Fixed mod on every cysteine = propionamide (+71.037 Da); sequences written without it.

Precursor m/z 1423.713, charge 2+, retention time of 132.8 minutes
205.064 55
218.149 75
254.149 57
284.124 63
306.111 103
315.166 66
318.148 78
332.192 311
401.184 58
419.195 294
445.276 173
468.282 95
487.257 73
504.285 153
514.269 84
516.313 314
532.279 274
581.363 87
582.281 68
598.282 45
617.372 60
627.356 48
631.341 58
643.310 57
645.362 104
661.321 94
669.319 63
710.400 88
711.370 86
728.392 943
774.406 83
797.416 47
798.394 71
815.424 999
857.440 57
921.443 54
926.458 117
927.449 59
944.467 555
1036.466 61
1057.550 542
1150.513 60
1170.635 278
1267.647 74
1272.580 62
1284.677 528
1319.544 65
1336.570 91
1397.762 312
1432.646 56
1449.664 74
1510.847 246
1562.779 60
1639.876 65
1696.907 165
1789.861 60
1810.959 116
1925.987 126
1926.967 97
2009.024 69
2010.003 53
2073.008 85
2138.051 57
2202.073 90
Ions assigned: 218.149 (y2 +AK); 332.192 (y3 +N); 445.276 (y4 +L); 516.313 (y5 +A); 631.341 (y6 +D); 728.392 (y7 +P); 815.424 (y8 +S); 944.467 (y9 +E); 1057.550 (y10 +L); 1170.635 (y11 +L); 1284.677 (y12 +N); 1397.762 (y13 +L); 1510.847 (y14 +L); 1639.876 (y15 +E); 1696.907 (y16 +G); 1810.959 (y17 +N); 1925.987 (y18 +D); 2073.008 (y19 +M(+15.99)); 2202.073 (y20 +E); 419.195 (b4); 532.279 (b5 +L); 645.362 (b6 +L); 774.406 (b7 +E); 921.443 (b8 +M(+15.99)); 1036.466 (b9 +D); 1150.513 (b10 +N); 1336.570 (b12 +GE); 1449.664 (b13 +L); 1789.861 (b16 +LNL); 315.166 (y3-NH3); 711.370 (y7-NH3); 797.416 (y8-H2O); 798.394 (y8-NH3); 926.458 (y9-H2O); 1267.647 (y12-NH3); 2009.024 (y19-CH4SO); 2138.051 (y20-CH4SO); 254.149 (b3-H2O); 401.184 (b4-H2O); 468.282 (b5-CH4SO); 514.269 (b5-H2O); 581.363 (b6-CH4SO); 627.356 (b6-H2O); 857.440 (b8-CH4SO); 1272.580 (b12-CH4SO); 1319.544 (b12-NH3); 504.285 (a5); 617.372 (a6); 205.064 (internal GM(+15.99)); 284.124 (internal PDA); 306.111 (internal TGM(+15.99)); 318.148 (internal GM(+15.99)L)
Proposed sequence: ITGM(+15.99)LLEM(+15.99)DNGELLNLLESPDALNAK (99%)
Formula: C121H204N30O44S2
Calculated monoisotopic mass: 2845.4089 Da
Cleavages seen: 21 of 25
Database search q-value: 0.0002
Source protein: Polyadenylate-binding protein (PANT1444_LOCUS11531, A0A7S0ETD6)
Location: 521-546
Order not fixed by the main ion series: I1-M4, A25-K26

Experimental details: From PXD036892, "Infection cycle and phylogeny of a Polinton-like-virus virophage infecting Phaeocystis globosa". Cleavage enzyme: trypsin. Precursors were fragmented using HCD.